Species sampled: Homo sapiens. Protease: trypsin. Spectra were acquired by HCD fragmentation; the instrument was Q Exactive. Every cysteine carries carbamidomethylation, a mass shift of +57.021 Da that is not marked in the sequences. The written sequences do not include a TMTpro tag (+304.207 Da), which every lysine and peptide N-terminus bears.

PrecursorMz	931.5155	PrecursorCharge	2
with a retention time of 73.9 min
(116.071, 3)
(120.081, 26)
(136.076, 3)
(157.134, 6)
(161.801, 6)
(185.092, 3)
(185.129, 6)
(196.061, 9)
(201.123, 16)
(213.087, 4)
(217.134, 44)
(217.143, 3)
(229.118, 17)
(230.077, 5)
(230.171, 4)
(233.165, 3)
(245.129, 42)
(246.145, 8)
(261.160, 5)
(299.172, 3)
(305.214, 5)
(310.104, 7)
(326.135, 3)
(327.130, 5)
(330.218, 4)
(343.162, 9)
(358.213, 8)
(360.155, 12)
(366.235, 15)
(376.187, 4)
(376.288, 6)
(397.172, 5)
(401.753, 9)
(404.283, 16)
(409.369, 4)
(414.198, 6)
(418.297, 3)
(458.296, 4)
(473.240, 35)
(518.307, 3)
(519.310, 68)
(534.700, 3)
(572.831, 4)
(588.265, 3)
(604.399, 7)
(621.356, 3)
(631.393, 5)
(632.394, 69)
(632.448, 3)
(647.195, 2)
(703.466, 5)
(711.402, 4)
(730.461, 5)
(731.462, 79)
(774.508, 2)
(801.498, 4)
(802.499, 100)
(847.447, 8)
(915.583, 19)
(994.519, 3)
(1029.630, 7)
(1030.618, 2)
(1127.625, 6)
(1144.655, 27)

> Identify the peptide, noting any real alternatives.
- VDIVAINDPFIDLN: 0.99

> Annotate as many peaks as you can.
immonium F 120.08, int(AI-CO) 157.13, int(DP-CO) 185.09, int(AI) 185.13, int(DP) 213.09, int(PF-CO) 217.13, y2-NH3 229.12, int(ND) 230.08, int(FI-CO) 233.17, int(PF) 245.13, y2 246.15, int(FI) 261.16, int(AIN) 299.17, tag ion 305.21, int(NDP) 327.13, y3-H2O 343.16, int(PFI) 358.21, int(DPF) 360.16, int(FID) 376.19, a1 376.29, b1 404.28, int(AIND) 414.20, int(DPFI) 473.24, b2 519.31, a3 604.40, b3 632.39, a4 703.47, b4 731.46, a5 774.51, b5 802.50, b6 915.58, b7 1029.63, b8-NH3 1127.63, b8 1144.66